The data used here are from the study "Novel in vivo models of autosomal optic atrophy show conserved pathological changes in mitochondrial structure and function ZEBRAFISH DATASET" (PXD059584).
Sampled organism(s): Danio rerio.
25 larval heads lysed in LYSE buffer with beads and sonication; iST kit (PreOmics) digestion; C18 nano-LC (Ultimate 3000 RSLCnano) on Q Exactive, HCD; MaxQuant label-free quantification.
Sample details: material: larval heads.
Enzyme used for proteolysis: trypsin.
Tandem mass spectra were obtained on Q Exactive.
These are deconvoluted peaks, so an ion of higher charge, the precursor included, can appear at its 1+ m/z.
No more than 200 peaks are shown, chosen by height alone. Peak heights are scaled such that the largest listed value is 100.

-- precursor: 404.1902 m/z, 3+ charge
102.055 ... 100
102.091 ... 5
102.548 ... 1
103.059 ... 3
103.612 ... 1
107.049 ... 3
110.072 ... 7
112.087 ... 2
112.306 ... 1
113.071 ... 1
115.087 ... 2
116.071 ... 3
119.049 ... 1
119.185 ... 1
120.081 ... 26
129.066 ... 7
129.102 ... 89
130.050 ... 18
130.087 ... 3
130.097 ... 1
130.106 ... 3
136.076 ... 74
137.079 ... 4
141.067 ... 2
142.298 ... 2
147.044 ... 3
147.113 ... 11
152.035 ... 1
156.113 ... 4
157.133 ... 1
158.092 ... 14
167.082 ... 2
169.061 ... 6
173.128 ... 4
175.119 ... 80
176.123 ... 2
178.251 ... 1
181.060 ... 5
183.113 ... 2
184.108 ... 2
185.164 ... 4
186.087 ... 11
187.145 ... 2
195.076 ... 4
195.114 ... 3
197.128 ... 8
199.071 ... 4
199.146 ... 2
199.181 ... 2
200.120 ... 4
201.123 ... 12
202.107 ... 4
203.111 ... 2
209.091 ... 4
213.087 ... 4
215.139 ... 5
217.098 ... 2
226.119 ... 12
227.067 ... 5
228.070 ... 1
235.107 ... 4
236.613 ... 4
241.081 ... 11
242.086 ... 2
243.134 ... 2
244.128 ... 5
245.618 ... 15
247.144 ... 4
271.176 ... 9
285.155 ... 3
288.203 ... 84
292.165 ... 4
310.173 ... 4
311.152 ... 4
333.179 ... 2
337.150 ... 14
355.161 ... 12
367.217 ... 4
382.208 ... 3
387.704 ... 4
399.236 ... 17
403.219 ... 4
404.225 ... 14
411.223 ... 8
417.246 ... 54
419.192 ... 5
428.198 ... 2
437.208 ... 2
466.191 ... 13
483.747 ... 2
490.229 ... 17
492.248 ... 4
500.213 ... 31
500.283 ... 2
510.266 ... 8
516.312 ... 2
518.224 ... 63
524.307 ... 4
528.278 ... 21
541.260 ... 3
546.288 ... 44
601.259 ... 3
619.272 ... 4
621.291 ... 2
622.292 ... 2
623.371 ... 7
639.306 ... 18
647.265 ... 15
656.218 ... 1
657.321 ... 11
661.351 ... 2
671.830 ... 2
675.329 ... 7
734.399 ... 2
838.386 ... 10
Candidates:
- EDKYEEEIR | 99%
Calculated monoisotopic mass: 1209.5513 Da
Bonds covered: 8 of 8
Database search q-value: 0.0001
From protein: Tropomyosin 2 (beta) (tpm2, A0A0R4IM99)
Residues: 218-226
Species: Danio rerio
Observed mass: 1209.549 Da
Order not fixed by the main ion series: none
Fragment annotation: 175.12 is y1, 288.20 is y2, 417.25 is y3, 546.29 is y4, 675.33 is y5, 838.39 is y6, 483.75 is y7^2, 541.26 is y8^2, 158.09 is y1-NH3, 271.18 is y2-NH3, 399.24 is y3-H2O, 200.12 is y3-H2O^2, 528.28 is y4-H2O, 657.32 is y5-H2O, 227.07 is b2-H2O, 355.16 is b3-H2O, 518.22 is b4-H2O, 647.27 is b5-H2O, 102.06 is a1, 215.14 is int(EI-CO), 243.13 is int(EI), 244.13 is int(DK), 292.17 is int(KY), 112.09 is Imm-R-NH3, 136.08 is Imm-Y, 103.06 is a1 iso1, 137.08 is Imm-Y iso1, 176.12 is y1 iso1, 228.07 is b2-H2O iso1